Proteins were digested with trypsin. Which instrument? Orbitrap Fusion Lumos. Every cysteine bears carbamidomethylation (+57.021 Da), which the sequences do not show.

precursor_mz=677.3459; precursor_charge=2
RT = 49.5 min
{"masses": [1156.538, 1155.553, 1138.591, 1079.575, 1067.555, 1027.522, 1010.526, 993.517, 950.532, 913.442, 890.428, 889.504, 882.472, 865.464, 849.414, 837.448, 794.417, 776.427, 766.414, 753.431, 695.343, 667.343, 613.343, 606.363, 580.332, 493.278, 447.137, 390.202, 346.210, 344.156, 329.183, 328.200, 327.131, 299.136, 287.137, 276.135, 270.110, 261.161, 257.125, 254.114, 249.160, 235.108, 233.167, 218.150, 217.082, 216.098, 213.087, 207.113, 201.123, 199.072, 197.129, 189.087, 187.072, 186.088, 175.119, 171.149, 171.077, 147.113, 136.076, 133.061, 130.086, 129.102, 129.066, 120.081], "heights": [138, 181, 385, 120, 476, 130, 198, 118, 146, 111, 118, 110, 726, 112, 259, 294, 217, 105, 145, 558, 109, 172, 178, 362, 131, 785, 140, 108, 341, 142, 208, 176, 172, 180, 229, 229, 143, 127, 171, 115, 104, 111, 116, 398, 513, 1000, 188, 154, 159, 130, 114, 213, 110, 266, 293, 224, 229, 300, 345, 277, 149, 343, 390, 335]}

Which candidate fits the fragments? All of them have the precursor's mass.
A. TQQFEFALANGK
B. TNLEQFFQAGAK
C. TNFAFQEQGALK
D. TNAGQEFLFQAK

D (TNAGQEFLFQAK). Series b and y, matched ions: 1 for A, 6 for B, 3 for C and 13 for D.

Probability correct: 99%
Ion assignments:
  120.081 imm. F
  129.066 internal AG
  129.102 y1-H2O
  130.086 y1-NH3
  147.113 y1
  186.088 internal NA
  199.072 b2-NH3
  201.123 y2-NH3
  216.098 b2
  218.150 y2
  233.167 internal FL-CO
  257.125 internal AGQ
  261.161 internal FL
  270.110 b3-NH3
  276.135 internal FQ
  287.137 b3
  327.131 b4-NH3
  328.200 y3-H2O
  329.183 y3-NH3
  344.156 b4
  346.210 y3
  390.202 internal EFL
  493.278 y4
  606.363 y5
  753.431 y6
  882.472 y7
  1010.526 y8
  1067.555 y9
  1138.591 y10